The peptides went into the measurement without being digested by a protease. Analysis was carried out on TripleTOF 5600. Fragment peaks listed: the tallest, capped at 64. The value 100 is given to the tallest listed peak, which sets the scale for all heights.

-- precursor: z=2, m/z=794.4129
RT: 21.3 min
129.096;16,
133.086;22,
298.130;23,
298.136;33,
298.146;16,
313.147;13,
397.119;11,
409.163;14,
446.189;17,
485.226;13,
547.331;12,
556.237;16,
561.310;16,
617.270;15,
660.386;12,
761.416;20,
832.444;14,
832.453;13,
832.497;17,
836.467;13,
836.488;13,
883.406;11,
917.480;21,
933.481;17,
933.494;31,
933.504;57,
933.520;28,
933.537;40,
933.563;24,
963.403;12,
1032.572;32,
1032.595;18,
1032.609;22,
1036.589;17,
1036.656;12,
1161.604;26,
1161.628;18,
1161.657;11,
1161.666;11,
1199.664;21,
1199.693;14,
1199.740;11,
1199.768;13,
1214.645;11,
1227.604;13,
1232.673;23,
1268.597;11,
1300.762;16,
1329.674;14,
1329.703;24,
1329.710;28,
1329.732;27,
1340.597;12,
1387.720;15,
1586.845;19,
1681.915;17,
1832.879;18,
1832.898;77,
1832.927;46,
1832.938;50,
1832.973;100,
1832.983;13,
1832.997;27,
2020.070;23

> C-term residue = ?
Aspartate, D.

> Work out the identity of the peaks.
409.163 b4-H2O | 556.237 b5 | 561.310 y5 | 660.386 y6 | 761.416 y7 | 832.453 y8 | 933.504 y9 | 1032.572 y10 | 1161.604 y11 | 1214.645 y12-H2O | 1232.673 y12 | 1329.703 y13

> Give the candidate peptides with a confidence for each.
EEPAEVTATVLASRD
Reliability: 99%
Runners-up: none found

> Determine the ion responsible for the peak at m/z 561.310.
Peak m/z 561.310 -> y5: the last 5 residues (LASRD), charge 1+.

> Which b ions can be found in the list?
b5.

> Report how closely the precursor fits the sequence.
From the calculated m/z, 794.3967, an error of +20.4 ppm follows.